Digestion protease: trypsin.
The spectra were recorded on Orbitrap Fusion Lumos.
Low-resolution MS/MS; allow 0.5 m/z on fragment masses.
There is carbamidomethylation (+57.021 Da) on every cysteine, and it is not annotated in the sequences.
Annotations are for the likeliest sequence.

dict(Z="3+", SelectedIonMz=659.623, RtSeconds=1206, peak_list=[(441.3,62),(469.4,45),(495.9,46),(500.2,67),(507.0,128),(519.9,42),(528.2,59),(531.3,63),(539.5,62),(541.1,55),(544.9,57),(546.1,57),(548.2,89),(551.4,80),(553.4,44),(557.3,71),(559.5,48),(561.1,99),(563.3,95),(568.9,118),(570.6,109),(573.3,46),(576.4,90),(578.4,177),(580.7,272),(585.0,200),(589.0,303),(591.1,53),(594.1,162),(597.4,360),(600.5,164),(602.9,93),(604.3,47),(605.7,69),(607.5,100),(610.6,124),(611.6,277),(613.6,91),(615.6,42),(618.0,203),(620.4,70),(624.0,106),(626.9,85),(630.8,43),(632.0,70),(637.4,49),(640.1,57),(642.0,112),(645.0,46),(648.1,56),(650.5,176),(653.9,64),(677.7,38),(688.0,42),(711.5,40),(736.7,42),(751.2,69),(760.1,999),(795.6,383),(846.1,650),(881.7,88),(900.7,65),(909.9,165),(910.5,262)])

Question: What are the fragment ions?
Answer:
760.1 → y14^2
846.1 → y16^2
795.6 → y15^2
909.9 → y18^2
607.5 → b13^2
561.1 → y10^2
548.2 → y5
881.7 → y17^2
711.5 → y13^2

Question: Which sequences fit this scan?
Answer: GTGATAPADDEARTDRGDNS (0.99)